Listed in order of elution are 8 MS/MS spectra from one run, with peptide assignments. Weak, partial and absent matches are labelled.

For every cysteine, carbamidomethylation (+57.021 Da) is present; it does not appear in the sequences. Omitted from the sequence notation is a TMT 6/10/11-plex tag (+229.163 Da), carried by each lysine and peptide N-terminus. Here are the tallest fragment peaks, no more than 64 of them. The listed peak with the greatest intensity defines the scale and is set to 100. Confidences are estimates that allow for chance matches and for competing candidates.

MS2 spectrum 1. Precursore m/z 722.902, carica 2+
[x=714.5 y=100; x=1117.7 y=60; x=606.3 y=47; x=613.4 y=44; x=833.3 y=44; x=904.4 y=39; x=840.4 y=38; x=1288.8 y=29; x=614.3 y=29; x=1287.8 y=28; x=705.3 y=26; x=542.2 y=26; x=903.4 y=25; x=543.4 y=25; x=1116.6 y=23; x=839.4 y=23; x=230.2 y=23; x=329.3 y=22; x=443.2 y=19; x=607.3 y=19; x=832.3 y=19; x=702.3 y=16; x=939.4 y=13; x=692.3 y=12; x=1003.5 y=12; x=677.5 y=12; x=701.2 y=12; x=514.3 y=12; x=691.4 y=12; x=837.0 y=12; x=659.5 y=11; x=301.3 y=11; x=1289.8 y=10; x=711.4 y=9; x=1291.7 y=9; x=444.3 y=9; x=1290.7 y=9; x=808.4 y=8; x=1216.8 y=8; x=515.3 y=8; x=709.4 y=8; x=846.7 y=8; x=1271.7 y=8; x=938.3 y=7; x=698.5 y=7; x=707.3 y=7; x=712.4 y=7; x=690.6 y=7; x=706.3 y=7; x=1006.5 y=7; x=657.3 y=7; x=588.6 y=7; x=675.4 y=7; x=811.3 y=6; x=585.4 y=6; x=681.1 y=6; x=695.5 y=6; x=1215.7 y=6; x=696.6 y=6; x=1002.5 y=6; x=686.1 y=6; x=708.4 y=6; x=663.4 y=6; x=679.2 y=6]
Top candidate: VNVAPEVGTSSR
Estimated probability: 0.99
Could also be: none close
Share of listed intensity explained: 28%
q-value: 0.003
Source protein: Cadherin-like beta sandwich domain-containing protein (PAPYR_7962, A0ABQ8UBT5)
Stretches of unproven order: P5-E6, V7-R12
Ion assignments: 301.3 a1 | 329.3 b1 | 443.2 b2 | 514.3 a3 | 542.2 b3 | 585.4 a4 | 606.3 y6 | 607.3 y6 M+1 | 613.4 b4 | 832.3 y8 | 839.4 b6 | 903.4 y9 | 1002.5 y10 | 1116.6 y11

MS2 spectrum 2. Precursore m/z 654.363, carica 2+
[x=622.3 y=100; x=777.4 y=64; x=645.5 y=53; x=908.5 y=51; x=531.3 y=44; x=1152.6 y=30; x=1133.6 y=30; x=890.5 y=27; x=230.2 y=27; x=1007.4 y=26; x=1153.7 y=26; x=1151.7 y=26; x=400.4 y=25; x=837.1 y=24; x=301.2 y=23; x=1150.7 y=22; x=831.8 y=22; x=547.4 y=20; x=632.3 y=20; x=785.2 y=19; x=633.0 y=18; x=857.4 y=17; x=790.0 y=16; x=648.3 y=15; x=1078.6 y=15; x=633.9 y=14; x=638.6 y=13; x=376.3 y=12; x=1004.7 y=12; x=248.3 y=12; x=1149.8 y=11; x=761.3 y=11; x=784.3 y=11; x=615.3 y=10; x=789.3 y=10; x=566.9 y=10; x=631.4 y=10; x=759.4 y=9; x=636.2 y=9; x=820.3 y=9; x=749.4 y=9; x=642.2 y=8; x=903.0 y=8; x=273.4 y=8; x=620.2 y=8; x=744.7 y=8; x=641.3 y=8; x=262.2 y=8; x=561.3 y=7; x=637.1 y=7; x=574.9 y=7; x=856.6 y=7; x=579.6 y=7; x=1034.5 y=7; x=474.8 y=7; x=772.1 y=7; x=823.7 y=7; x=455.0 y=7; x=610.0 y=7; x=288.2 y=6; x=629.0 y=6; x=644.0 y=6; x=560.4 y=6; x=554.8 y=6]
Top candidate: AVFTELNQ[+0.9840]R
Estimated probability: 0.99
Could also be: none close
Share of listed intensity explained: 39%
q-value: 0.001
Source protein: ERBB-3 BINDING PROTEIN 1 (PAPYR_8289, A0ABQ8UAZ9)
Stretches of unproven order: none
Ion assignments: 301.2 b1 | 400.4 b2 | 455.0 y7++ | 531.3 y4 | 547.4 b3 | 645.5 parent-H2O++ | 648.3 b4 | 749.4 a5 | 759.4 b5-H2O | 761.3 y6 | 777.4 b5 | 890.5 b6 | 908.5 y7 | 1004.7 b7 | 1007.4 y8 | 1133.6 b8

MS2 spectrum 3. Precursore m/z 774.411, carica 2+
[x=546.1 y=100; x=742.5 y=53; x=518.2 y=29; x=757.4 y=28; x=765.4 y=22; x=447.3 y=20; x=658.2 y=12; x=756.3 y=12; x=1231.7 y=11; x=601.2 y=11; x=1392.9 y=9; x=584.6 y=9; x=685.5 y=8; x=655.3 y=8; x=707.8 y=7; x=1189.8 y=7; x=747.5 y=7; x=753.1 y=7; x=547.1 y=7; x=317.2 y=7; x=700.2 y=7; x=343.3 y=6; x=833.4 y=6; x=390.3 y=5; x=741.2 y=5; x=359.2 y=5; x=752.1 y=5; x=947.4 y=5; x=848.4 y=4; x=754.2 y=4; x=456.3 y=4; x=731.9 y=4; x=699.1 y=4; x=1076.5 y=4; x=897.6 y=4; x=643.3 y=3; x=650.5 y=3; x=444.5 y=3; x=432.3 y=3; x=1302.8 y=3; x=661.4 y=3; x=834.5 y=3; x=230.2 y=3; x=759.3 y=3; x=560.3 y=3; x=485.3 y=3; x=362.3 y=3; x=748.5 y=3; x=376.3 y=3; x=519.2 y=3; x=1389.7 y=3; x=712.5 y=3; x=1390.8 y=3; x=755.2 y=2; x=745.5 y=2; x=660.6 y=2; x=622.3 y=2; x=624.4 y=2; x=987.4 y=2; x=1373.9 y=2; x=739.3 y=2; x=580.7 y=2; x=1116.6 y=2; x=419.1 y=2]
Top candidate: Q[+0.9840]LEVTSVEDAAR
Estimated probability: 0.99
Could also be: none close
Share of listed intensity explained: 21%
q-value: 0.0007
Source protein: Ubiquitinconjugating enzyme subfamily protein (PAPYR_6789, A0ABQ8UK41)
Stretches of unproven order: S6-V7, A11-R12
Ion assignments: 317.2 y3 | 359.2 b1 | 432.3 y4 | 584.6 b3-NH3 | 601.2 b3 | 643.3 y6-NH3 | 747.5 y7 | 748.5 y7 M+1 | 765.4 parent-H2O++ | 848.4 y8 | 947.4 y9 | 987.4 b7 | 1076.5 y10 | 1116.6 b8 | 1189.8 y11 | 1231.7 b9 | 1302.8 b10

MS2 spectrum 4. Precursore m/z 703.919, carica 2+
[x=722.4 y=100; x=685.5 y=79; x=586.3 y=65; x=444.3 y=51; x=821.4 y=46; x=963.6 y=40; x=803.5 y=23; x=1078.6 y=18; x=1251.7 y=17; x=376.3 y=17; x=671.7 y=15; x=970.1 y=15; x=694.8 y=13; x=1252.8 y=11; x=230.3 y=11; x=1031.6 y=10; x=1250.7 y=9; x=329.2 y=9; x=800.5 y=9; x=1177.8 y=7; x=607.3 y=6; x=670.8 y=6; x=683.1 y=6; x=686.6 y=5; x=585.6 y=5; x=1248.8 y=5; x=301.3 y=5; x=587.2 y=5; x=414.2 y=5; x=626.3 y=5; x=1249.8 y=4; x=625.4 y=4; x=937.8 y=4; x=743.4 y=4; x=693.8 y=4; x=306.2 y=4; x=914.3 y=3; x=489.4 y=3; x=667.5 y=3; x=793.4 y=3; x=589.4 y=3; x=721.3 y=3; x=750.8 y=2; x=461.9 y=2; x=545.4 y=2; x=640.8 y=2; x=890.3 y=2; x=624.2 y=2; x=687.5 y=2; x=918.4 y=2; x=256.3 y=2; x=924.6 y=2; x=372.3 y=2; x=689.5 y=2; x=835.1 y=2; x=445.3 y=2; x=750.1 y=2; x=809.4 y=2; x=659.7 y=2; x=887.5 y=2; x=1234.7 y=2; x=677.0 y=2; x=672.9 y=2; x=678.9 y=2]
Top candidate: VDYN[+0.9840]VPLK
Estimated probability: 0.99
Could also be: none close
Share of listed intensity explained: 73%
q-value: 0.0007
Source protein: Phosphoglycerate kinase (PGK, A0SNX2)
Stretches of unproven order: none
Ion assignments: 301.3 a1 | 329.2 b1 | 376.3 y1 | 444.3 b2 | 445.3 b2 M+1 | 489.4 y2 | 586.3 y3 | 587.2 y3 M+1 | 589.4 b3-H2O | 607.3 b3 | 667.5 y4-H2O | 685.5 y4 | 686.6 y4 M+1 | 694.8 parent-H2O++ | 722.4 b4 | 793.4 a5 | 800.5 y5 | 803.5 b5-H2O | 821.4 b5 | 918.4 b6 | 963.6 y6 | 1031.6 b7 | 1078.6 y7

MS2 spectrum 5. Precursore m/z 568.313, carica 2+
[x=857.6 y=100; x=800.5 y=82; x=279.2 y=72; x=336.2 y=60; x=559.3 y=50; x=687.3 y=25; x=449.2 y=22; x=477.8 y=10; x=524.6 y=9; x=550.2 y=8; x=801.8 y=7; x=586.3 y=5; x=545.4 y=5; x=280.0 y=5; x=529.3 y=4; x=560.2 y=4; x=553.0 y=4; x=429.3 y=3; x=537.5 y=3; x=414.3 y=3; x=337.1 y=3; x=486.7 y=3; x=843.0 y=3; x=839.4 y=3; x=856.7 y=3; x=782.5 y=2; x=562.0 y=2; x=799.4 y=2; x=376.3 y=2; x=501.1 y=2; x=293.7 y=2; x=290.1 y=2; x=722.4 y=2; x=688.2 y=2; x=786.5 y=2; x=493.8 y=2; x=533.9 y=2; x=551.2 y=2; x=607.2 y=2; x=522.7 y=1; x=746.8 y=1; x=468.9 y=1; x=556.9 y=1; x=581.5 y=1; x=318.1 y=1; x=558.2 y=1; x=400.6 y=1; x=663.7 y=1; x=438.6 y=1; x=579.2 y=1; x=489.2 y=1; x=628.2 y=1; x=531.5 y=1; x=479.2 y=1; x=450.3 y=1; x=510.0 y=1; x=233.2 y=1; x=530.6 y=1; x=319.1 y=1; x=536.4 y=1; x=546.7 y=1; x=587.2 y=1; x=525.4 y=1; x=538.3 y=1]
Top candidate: LADGTLGPY
Estimated probability: 0.99
Could also be: none close
Share of listed intensity explained: 80%
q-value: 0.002
Source protein: Long chain acyl-CoA synthetase 7 (PAPYR_5786, A0ABQ8UL13)
Peptide ends: one end was not made by the enzyme
Stretches of unproven order: L1-A2, P8-Y9
Ion assignments: 279.2 y2 | 336.2 y3 | 414.3 b2 | 449.2 y4 | 450.3 y4 M+1 | 529.3 b3 | 550.2 y5 | 551.2 y5 M+1 | 559.3 parent-H2O++ | 586.3 b4 | 587.2 b4 M+1 | 687.3 b5 | 688.2 b5 M+1 | 782.5 b6-H2O | 800.5 b6 | 839.4 b7-H2O | 857.6 b7

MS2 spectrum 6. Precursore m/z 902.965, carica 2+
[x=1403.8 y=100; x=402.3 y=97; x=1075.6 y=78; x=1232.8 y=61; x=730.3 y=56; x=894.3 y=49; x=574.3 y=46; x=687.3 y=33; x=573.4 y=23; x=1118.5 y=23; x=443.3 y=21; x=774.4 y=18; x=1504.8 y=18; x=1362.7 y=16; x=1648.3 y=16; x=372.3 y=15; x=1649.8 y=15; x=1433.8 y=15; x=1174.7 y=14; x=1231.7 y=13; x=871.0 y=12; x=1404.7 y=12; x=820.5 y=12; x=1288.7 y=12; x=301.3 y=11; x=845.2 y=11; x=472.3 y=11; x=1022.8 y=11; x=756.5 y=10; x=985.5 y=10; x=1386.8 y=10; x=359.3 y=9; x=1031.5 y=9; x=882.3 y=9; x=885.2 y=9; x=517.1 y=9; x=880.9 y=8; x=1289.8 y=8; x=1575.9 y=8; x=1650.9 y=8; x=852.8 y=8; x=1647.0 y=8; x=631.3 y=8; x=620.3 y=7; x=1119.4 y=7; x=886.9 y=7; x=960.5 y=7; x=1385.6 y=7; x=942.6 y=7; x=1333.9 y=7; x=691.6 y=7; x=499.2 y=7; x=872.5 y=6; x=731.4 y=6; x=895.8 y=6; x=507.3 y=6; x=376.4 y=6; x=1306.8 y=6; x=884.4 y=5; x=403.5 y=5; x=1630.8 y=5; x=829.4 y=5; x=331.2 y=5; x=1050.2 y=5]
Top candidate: AAAMLSWDVNN[+0.9840]GVAR
Estimated probability: 0.99
Could also be: none close
Share of listed intensity explained: 70%
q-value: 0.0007
Source protein: urocanate hydratase (PAPYR_5116, A0ABQ8UQS3)
Stretches of unproven order: G12-A14
Ion assignments: 301.3 b1 | 372.3 b2 | 402.3 y4 | 403.5 y4 M+1 | 443.3 b3 | 499.2 y5-H2O | 507.3 y9-H2O++ | 517.1 y5 | 574.3 b4 | 631.3 y6 | 687.3 b5 | 730.3 y7 | 731.4 y7 M+1 | 756.5 b6-H2O | 774.4 b6 | 894.3 parent-H2O++ | 942.6 b7-H2O | 960.5 b7 | 1031.5 y9 | 1075.6 b8 | 1118.5 y10 | 1119.4 y10 M+1 | 1174.7 b9 | 1231.7 y11 | 1288.7 b10 | 1289.8 b10 M+1 | 1362.7 y12 | 1385.6 b11-H2O | 1386.8 b11-NH3 | 1403.8 b11 | 1404.7 b11 M+1 | 1433.8 y13 | 1504.8 y14 | 1630.8 b14

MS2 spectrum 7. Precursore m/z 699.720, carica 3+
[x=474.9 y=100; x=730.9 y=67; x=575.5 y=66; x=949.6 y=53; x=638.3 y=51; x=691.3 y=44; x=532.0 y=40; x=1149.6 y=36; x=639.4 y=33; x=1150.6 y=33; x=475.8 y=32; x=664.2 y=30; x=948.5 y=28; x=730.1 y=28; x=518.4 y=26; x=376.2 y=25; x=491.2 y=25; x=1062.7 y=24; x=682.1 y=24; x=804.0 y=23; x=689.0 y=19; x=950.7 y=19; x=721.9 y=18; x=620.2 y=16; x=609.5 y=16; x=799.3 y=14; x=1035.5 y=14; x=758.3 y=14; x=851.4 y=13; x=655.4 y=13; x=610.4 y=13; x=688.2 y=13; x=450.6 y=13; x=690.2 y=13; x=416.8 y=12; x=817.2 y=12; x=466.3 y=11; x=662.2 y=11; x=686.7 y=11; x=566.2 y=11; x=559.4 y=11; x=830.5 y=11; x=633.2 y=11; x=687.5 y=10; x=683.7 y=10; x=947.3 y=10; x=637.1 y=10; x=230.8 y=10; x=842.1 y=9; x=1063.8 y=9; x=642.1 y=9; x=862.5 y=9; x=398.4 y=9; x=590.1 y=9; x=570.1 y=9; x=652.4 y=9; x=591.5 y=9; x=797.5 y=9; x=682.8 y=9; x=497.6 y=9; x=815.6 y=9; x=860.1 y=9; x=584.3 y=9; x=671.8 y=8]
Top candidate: WGFTEVLSPNVFN[+0.9840]K
Estimated probability: 0.98
Could also be: none close
Share of listed intensity explained: 48%
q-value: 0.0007
Source protein: threonine--tRNA ligase (PAPYR_30, A0ABQ8UUP6)
Stretches of unproven order: W1-T4, E5-V6, N10-V11
Ion assignments: 376.2 y1 | 474.9 y6++ | 491.2 y2 | 518.4 y7++ | 532.0 b7++ | 575.5 b8++ | 620.2 b3 or y3-H2O | 638.3 y3 | 689.0 y10++ | 804.0 b12++ or y12-H2O++ | 851.4 y5 | 948.5 y6 | 949.6 b6 | 950.7 b6 M+1 | 1035.5 y7 | 1062.7 b7 | 1063.8 b7 M+1 | 1149.6 b8 | 1150.6 b8 M+1

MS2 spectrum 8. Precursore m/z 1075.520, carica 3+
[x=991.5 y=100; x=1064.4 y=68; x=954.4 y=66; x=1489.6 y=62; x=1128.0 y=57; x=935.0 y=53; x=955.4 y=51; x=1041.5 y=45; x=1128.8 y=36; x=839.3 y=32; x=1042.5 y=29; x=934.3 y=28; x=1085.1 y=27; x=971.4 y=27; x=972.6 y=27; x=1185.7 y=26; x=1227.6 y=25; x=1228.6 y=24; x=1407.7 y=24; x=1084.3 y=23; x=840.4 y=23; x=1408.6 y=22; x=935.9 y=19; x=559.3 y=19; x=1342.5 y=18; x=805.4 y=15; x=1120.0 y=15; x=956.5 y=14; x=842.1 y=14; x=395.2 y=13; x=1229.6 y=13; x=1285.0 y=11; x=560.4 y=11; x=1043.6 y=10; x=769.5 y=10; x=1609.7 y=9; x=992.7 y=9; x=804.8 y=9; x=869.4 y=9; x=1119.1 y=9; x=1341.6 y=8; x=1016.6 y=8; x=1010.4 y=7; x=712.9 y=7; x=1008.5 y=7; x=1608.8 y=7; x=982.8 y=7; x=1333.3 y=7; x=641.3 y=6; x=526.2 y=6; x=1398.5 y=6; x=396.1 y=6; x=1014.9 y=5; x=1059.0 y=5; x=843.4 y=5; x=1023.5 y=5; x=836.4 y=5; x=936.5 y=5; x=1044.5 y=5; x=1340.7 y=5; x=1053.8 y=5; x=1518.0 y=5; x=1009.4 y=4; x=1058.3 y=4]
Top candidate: VTEPGEEPGEGLLAQM[+15.9949]LWSDPTDMYGR selected as M+1
Estimated probability: 0.80
Could also be: VTEPGEEPGEGLLAQ[+0.9840]M[+15.9949]LWSDPTDMYGR - 0.10
Ion assignments (first sequence): 395.2 y3 | 526.2 y4 | 559.3 b3 | 641.3 y5 | 712.9 b12++ | 769.5 b13++ | 804.8 b14++ | 839.3 y7 | 869.4 b15++ | 936.5 y8-H2O | 954.4 y8 | 971.4 b7 | 1023.5 y9-H2O | 1041.5 y9 | 1042.5 y9 M+1 | 1227.6 y10 | 1285.0 y23++ | 1333.3 y24++ | 1407.7 b12-NH3 | 1408.6 b12-NH3 M+1 | 1608.8 b14

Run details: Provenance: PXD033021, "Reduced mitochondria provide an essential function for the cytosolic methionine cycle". Sample: Paratrimastix pyriformis. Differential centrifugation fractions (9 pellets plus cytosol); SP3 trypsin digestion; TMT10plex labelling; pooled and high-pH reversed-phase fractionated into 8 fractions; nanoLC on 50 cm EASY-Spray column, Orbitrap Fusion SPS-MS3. Sample conditions: material: cells; tmt channels: differential centrifugation subcellular fractions (LOPIT). The proteins underwent trypsin digestion. Instrument: Orbitrap Fusion (fragmentation by CID). Fragment masses are of low resolution, good to about 0.5 m/z.